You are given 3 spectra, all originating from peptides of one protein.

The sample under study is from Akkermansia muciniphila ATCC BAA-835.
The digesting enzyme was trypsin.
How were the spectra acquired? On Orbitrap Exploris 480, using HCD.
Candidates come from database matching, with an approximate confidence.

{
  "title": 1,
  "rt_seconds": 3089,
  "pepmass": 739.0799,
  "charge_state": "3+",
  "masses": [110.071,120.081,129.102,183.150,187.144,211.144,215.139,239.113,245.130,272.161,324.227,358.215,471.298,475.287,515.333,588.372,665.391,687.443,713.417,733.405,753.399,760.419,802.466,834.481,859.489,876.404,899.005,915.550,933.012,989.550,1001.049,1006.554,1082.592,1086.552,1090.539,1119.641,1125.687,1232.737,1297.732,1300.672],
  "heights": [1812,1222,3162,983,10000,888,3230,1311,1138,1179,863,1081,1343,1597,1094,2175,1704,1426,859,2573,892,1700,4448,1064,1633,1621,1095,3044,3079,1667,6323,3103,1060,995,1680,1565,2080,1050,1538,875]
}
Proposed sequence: TLGFELEKGDPLLDVLSAAVK
How sure: 0.99
Could also be: -
Fragment annotation: 475.29 is y(5), 588.37 is y(6), 687.44 is y(7), 802.47 is y(8), 915.55 is y(9), 1125.69 is y(11), 1297.73 is y(13), 713.42 is y(14)++, 834.48 is y(16)++, 899.01 is y(17)++, 1001.05 is y(19)++, 215.14 is b(2), 272.16 is b(3), 1090.54 is b(10), 1300.67 is b(12), 129.10 is y(1)-H2O, 187.14 is a(2), 733.41 is precursor-NH3+++, 183.15 is internal PL-CO, 211.14 is internal PL, 324.23 is internal PLL, 120.08 is immonium F

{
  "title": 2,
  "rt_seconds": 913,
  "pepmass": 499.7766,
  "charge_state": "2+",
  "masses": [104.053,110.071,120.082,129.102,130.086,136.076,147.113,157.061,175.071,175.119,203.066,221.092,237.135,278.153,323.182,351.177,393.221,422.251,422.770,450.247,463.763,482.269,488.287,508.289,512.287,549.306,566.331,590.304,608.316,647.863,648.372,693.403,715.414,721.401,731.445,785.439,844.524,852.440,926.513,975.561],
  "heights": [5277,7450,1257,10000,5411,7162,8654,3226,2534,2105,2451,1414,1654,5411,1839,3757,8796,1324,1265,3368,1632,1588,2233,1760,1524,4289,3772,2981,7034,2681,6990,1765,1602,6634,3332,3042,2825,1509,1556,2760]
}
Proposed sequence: GGVHVSAIMK
How sure: 0.99
Could also be: -
Fragment annotation: 147.11 is y(1), 278.15 is y(2), 549.31 is y(5), 648.37 is y(6), 785.44 is y(7), 393.22 is y(7)++, 351.18 is b(4), 450.25 is b(5), 608.32 is b(7), 721.40 is b(8), 852.44 is b(9), 129.10 is y(1)-H2O, 130.09 is y(1)-NH3, 590.30 is b(7)-H2O, 323.18 is a(4), 422.25 is a(5), 693.40 is a(8), 237.14 is internal VH, 104.05 is immonium M, 110.07 is immonium H

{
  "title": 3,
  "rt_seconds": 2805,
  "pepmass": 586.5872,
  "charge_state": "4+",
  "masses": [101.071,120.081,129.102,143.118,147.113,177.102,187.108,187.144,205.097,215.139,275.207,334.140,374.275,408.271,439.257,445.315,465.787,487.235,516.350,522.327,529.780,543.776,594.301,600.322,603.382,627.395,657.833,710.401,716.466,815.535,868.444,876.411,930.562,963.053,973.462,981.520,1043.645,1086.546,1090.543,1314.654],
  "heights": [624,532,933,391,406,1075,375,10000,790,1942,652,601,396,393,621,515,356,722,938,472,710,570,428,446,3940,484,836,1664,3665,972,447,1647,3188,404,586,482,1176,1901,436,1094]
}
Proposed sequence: TLGFELEKGDPLLDVLSAAVKK
How sure: 0.99
Could also be: -
Fragment annotation: 147.11 is y(1), 275.21 is y(2), 374.28 is y(3), 445.32 is y(4), 516.35 is y(5), 603.38 is y(6), 716.47 is y(7), 815.54 is y(8), 408.27 is y(8)++, 930.56 is y(9), 465.79 is y(9)++, 1043.65 is y(10), 522.33 is y(10)++, 627.40 is y(12)++, 963.05 is y(18)++, 710.40 is y(20)+++, 215.14 is b(2), 1090.54 is b(10), 594.30 is b(11)++, 129.10 is y(1)-H2O, 187.14 is a(2), 177.10 is internal GF-CO, 205.10 is internal GF, 334.14 is internal GFE, 439.26 is internal DPLL, 120.08 is immonium F

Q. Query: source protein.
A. Citramalate synthase (Amuc_2039, B2UP78).

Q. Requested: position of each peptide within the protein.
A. GGVHVSAIMK (302-311), TLGFELEKGDPLLDVLSAAVK (347-367), TLGFELEKGDPLLDVLSAAVKK (347-368).

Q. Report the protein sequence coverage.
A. Covered residues: 32/544 (6%).